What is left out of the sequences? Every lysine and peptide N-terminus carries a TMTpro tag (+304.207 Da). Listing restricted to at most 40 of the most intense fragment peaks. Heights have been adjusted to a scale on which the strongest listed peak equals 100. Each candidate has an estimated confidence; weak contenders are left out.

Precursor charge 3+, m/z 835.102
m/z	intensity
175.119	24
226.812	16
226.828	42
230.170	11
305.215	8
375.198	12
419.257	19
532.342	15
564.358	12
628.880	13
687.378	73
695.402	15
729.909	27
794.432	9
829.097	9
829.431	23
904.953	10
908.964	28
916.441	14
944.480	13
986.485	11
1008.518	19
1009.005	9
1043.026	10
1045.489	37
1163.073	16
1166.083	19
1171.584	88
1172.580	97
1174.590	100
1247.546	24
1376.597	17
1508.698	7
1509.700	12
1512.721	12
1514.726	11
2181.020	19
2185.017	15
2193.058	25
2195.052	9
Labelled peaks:
y1 +R	175.119
y3 +AE	375.198
y6 +AQI	687.378
y8 +ND	916.441
y9 +E	1045.489
y11 +SD	1247.546
y12 +E	1376.597
y13++ +K	904.953
y14++ +Y	986.485
y15++ +L	1043.026
b1 +N	419.257
b2 +L	532.342
b3 +Y	695.402
b4++ +K	564.358
b5++ +E	628.880
b7++ +SD	729.909
b8++ +E	794.432
b10++ +ND	908.964
b11++ +A	944.480
b12++ +Q	1008.518
precursor-H2O+++	829.097
precursor-NH3+++	829.431
intact tag	305.215
Proposed peptide: NLYKESDENDAQIAER (prob. 99%)
Molecular formula: C94[13C]14H173N25[15N]4O38; Intensity explained: 47%; Cleavages seen: 12 of 15; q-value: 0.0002; Measured neutral mass: 2502.284 Da

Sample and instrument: The proteins had been digested by trypsin. MS/MS acquired on Orbitrap Fusion Lumos.